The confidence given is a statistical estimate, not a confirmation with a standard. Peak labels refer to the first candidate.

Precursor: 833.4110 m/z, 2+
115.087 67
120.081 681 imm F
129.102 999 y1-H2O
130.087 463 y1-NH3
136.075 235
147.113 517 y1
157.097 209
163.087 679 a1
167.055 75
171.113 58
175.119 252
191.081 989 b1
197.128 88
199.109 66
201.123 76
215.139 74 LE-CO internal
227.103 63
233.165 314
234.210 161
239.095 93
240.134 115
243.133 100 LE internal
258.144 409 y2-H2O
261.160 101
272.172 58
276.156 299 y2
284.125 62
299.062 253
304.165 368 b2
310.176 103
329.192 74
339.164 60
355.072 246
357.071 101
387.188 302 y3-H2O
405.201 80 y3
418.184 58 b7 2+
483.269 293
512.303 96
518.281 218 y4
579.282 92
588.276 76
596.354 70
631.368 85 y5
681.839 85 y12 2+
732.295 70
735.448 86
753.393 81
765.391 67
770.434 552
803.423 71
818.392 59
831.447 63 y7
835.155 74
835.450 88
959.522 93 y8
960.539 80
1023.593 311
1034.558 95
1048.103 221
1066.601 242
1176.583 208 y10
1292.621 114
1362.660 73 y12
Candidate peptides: {"[Carbamyl]-FIADGC[Carbamidomethyl]KEALLEEK": "99%"}
Modifications: carbamylation on the N-terminus and carbamidomethylation on C6 | Elemental formula: C72H116N18O25S | Theoretical neutral mass: 1664.8080 Da | Precursor mass error: -0.3 ppm | Backbone bonds with an ion: 10 of 13 | Organism: Homo sapiens

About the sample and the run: This one is from Homo sapiens. The sample: material: lung tissue; clinical group: lung squamous cell carcinoma tumor; method: label-free LC-MS/MS, Q Exactive, basic reversed-phase fractionation; fraction: bRPLC fraction 08. Proteolysis: trypsin. MS/MS fragmentation: HCD.